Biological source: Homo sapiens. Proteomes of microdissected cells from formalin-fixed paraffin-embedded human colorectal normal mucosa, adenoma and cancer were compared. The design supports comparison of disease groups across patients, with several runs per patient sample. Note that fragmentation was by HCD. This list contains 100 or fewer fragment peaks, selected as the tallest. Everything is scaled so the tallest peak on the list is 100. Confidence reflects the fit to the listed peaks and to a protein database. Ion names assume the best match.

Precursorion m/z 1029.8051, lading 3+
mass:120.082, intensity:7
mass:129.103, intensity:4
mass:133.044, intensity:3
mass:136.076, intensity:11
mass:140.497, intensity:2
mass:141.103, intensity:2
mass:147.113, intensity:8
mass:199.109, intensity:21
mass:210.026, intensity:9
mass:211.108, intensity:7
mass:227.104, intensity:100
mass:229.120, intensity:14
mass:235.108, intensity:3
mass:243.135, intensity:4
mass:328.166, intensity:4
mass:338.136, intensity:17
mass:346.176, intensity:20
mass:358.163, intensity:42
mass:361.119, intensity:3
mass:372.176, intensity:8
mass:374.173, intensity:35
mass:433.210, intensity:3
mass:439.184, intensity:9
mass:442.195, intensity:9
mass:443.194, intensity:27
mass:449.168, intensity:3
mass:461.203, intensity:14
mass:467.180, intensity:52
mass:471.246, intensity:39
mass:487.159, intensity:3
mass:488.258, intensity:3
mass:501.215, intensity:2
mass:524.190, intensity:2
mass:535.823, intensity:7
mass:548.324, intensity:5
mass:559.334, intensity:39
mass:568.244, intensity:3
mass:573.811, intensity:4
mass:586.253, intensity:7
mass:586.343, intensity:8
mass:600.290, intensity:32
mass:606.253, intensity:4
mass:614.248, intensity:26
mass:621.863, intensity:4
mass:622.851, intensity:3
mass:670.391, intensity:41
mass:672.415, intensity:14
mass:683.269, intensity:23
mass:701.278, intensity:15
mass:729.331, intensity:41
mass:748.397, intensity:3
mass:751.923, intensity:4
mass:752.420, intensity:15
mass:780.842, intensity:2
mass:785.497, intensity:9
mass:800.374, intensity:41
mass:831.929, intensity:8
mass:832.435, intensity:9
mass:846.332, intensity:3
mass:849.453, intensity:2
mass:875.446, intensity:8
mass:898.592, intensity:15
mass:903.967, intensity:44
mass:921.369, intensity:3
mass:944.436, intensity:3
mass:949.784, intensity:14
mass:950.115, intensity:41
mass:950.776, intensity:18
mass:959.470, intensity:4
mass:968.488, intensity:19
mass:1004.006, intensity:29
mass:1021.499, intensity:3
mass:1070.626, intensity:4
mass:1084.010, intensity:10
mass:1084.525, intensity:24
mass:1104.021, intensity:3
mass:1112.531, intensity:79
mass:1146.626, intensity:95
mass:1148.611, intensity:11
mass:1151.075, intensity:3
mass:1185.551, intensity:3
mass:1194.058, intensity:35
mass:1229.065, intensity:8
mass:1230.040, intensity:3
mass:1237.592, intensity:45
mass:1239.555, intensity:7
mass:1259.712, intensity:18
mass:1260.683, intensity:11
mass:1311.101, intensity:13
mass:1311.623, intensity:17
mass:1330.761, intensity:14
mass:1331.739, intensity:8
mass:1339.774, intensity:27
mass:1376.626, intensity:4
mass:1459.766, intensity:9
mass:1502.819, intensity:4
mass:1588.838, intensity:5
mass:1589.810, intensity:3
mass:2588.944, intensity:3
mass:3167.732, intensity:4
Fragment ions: internal-EP at 227.104 | y21++ at 1112.531 | b4 at 467.180 | y23++ at 1237.592 | y17++ at 903.967 | y26+++ isotope at 950.115 | y13++ at 670.391 | y5 at 559.334 | y22++ at 1194.058 | internal-PEF at 374.173 | y19++ at 1004.006 | y13 at 1339.774 | b5 at 614.248 | b6-H2O at 683.269 | internal-EP-CO at 199.109 | y18++ at 968.488 | b3 at 338.136 | b6 at 701.278 | y8 at 898.592 | y26+++ at 949.784 | y6 at 672.415 | internal-DL at 229.120 | internal-PEFS at 461.203 | y24++ at 1311.101 | imm Y at 136.076 | y20++ at 1084.010 | y15++ isotope at 832.435 | y7 at 785.497 | a4 at 439.184 | internal-PATGD at 442.195 | y23-NH3++ at 1229.065 | y1 at 147.113 | y16++ at 875.446 | y15++ at 831.929 | y11++ at 586.343 | imm F at 120.082 | y10++ at 535.823 | a5 at 586.253 | y12++ at 621.863 | y10 at 1070.626 | y14++ at 751.923 | y1-H2O at 129.103 | y14 at 1502.819 | y18-H2O++ at 959.470 | y22-NH3++ at 1185.551 | b7-H2O at 846.332 | b4-H2O at 449.168 | y21-NH3++ at 1104.021 | imm C(cam) at 133.044 | b8 at 921.369 | internal-C(+57.02)AE at 361.119 | internal-YPAT at 433.210 | internal-FS at 235.108
Putative IDs:
1) (-17.03)-QEPEFSYGC(+57.02)AEGSC(+57.02)YPATGDLLIGRAQK, 99%
Modified residues: cyclisation to pyroglutamate on the N-terminus, carbamidomethylation on C9 and carbamidomethylation on C14
Formula: C133H199N35O46S2
Monoisotopic mass: 3086.3750 Da
Precursor error: +6.0 ppm
Explained intensity: 61%
Bonds covered: 22 of 27
Protein match: Laminin subunit beta-1 (LAMB1, P07942)
Organism: Homo sapiens